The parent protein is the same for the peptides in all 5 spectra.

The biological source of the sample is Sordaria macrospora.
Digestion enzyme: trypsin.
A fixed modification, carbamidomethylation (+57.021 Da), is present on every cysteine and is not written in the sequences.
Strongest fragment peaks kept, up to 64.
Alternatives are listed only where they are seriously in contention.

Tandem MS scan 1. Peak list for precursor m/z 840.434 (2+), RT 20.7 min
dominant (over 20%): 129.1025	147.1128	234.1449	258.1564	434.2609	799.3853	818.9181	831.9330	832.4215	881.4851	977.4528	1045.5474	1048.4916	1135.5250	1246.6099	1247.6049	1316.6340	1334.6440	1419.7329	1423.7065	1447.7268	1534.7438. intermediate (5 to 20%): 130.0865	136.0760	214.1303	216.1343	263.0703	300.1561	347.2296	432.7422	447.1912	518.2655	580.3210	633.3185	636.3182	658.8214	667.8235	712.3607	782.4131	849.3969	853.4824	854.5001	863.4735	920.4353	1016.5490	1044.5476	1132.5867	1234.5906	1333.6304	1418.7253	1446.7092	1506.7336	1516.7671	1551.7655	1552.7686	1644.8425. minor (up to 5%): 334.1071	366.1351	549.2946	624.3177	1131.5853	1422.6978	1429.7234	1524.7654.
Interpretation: RTPPQTTVYSDSLSK
How sure: high
Could also be: nothing close
Assigned peaks: 129.1025 = y1-H2O | 130.0865 = y1-NH3 | 136.0760 = Imm-Y | 147.1128 = y1 | 216.1343 = y2-H2O | 234.1449 = y2 | 258.1564 = b2 | 347.2296 = y3 | 434.2609 = y4 | 549.2946 = y5 | 580.3210 = b5 | 636.3182 = y6 | 782.4131 = b7 | 799.3853 = y7 | 831.9330 = p-NH3²⁺ | 863.4735 = b8-H2O | 881.4851 = b8 | 1016.5490 = a9 | 1044.5476 = b9 | 1131.5853 = b10 | 1246.6099 = b11 | 1333.6304 = b12 | 1418.7253 = a13 | 1422.6978 = y13 | 1446.7092 = b13 | 1506.7336 = y14-NH3
Probably mixed in: LADM[+15.9949]VSAGATDGQEATK [z=2] - 300.1561 = b3 | 447.1912 = b4 | 633.3185 = y6 | 849.3969 = y8 | 920.4353 = y9 | 977.4528 = y10 | 1048.4916 = y11 | 1135.5250 = y12 | 1234.5906 = y13

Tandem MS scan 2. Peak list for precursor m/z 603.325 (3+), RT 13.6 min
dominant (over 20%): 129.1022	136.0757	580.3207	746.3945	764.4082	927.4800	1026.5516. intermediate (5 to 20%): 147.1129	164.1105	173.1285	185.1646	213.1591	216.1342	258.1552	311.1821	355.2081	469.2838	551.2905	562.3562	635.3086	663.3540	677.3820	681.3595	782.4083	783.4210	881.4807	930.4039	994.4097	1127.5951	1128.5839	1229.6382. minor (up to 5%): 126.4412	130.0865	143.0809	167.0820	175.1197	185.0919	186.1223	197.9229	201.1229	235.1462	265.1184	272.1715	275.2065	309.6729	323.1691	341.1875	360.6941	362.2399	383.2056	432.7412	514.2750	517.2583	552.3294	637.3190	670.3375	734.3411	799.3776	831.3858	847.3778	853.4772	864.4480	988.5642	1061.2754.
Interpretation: RTPPQTTVYSDSLSKK
How sure: high
Could also be: nothing close
Assigned peaks: 129.1022 = y1-H2O | 130.0865 = y1-NH3 | 136.0757 = Imm-Y | 147.1129 = y1 | 173.1285 = int TV-CO | 201.1229 = int TV | 216.1342 = int SK | 258.1552 = b2 | 275.2065 = y2 | 323.1691 = int PPQ | 341.1875 = b6²⁺ | 355.2081 = b3 | 362.2399 = y3 | 551.2905 = y15³⁺ | 562.3562 = y5 | 580.3207 = b5 | 663.3540 = b6-H2O | 670.3375 = y12-NH3²⁺ | 677.3820 = y6 | 681.3595 = b6 | 746.3945 = y7-H2O | 764.4082 = y7 | 782.4083 = b7 | 864.4480 = b8-NH3 | 881.4807 = b8 | 927.4800 = y8 | 1026.5516 = y9 | 1127.5951 = y10

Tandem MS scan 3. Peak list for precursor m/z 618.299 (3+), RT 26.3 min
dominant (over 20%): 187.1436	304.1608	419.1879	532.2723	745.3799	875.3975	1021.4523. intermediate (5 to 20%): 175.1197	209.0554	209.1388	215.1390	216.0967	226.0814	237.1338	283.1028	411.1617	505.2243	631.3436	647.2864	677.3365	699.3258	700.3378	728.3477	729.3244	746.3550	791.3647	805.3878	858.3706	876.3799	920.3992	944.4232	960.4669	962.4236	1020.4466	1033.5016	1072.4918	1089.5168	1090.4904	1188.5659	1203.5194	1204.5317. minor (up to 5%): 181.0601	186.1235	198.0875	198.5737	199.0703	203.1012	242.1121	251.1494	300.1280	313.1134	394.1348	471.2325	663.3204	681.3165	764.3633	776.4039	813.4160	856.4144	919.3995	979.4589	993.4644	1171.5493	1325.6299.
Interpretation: ENGQVHVESQNVLDER
How sure: high
Could also be: nothing close
Assigned peaks: 175.1197 = y1 | 209.1388 = int VH-CO | 216.0967 = a2 | 226.0814 = b2-H2O | 237.1338 = int VH | 283.1028 = b3-H2O | 300.1280 = int NGQ | 304.1608 = y2 | 411.1617 = b4-H2O | 419.1879 = y3 | 532.2723 = y4 | 631.3436 = y5 | 647.2864 = b6-H2O | 663.3204 = y11²⁺ | 728.3477 = y6-NH3 | 745.3799 = y6 | 746.3550 = b7-H2O | 764.3633 = b7 | 805.3878 = y14²⁺ | 856.4144 = y7-NH3 | 875.3975 = b8-H2O | 876.3799 = b8-NH3 | 960.4669 = y8 | 962.4236 = b9-H2O | 1072.4918 = y9-NH3 | 1089.5168 = y9 | 1090.4904 = b10-H2O | 1171.5493 = y10-NH3 | 1188.5659 = y10 | 1204.5317 = b11-H2O | 1325.6299 = y11

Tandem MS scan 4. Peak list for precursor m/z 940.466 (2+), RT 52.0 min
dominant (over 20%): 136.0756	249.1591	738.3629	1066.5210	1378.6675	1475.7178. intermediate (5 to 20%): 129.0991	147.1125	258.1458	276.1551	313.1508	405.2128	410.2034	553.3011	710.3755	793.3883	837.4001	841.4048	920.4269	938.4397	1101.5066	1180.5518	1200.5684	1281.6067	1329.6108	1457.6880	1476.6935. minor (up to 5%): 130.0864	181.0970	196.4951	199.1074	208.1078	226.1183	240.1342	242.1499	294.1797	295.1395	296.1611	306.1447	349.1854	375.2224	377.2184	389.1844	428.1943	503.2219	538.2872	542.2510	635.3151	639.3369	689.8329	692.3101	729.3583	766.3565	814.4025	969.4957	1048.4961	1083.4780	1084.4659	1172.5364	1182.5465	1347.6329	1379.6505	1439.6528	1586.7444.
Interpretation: YLQPPTNPQMATYVEK
How sure: high
Could also be: nothing close
Assigned peaks: 130.0864 = y1-NH3 | 136.0756 = Imm-Y | 147.1125 = y1 | 181.0970 = int PT-H2O | 199.1074 = int PT | 226.1183 = int QP | 242.1499 = int LQ | 249.1591 = a2 | 258.1458 = y2-H2O | 276.1551 = y2 | 295.1395 = int PTN-H2O | 296.1611 = int PPT | 313.1508 = int PTN | 375.2224 = y3 | 377.2184 = a3 | 405.2128 = b3 | 410.2034 = int PPTN | 428.1943 = int PQMA | 538.2872 = y4 | 635.3151 = int PPTNPQ | 639.3369 = y5 | 689.8329 = y12²⁺ | 692.3101 = int PQMATY | 710.3755 = y6 | 729.3583 = y13-H2O²⁺ | 738.3629 = y13²⁺ | 793.3883 = y14-H2O²⁺ | 814.4025 = b7 | 841.4048 = y7 | 1066.5210 = y9 | 1180.5518 = y10 | 1281.6067 = y11 | 1378.6675 = y12 | 1457.6880 = y13-H2O | 1475.7178 = y13 | 1586.7444 = b14-H2O

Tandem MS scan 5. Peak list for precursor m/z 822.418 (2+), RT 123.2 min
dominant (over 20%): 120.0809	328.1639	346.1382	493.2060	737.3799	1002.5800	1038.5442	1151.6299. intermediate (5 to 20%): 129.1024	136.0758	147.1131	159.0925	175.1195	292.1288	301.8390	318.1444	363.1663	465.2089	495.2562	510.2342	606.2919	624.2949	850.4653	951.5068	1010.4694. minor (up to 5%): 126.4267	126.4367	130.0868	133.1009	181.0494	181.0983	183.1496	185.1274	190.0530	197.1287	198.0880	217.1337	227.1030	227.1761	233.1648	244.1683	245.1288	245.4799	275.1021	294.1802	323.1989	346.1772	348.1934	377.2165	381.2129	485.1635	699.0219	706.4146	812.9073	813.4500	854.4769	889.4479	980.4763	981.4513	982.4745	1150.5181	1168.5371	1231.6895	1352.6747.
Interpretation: [-17.0265]-QYAFLSTLLENSFK
How sure: high
Could also be: nothing close
Assigned peaks: 120.0809 = Imm-F | 129.1024 = y1-H2O | 130.0868 = y1-NH3 | 136.0758 = Imm-Y | 147.1131 = y1 | 227.1761 = int LL | 275.1021 = b2 | 294.1802 = y2 | 318.1444 = a3 | 346.1382 = b3 | 348.1934 = int FLS | 381.2129 = y3 | 465.2089 = a4 | 493.2060 = b4 | 495.2562 = y4 | 606.2919 = b5 | 624.2949 = y5 | 737.3799 = y6 | 850.4653 = y7 | 889.4479 = b8-H2O | 951.5068 = y8 | 1038.5442 = y9 | 1151.6299 = y10

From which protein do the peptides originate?
Mediator of RNA polymerase II transcription subunit 1 (SMACR_05560, A0A8S8ZW10).

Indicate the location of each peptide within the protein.
YLQPPTNPQMATYVEK (316-331), QYAFLSTLLENSFK (524-537), RTPPQTTVYSDSLSK (544-558), RTPPQTTVYSDSLSKK (544-559), ENGQVHVESQNVLDER (708-723).

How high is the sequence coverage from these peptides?
They cover 8% of the protein, 62 of its 760 residues.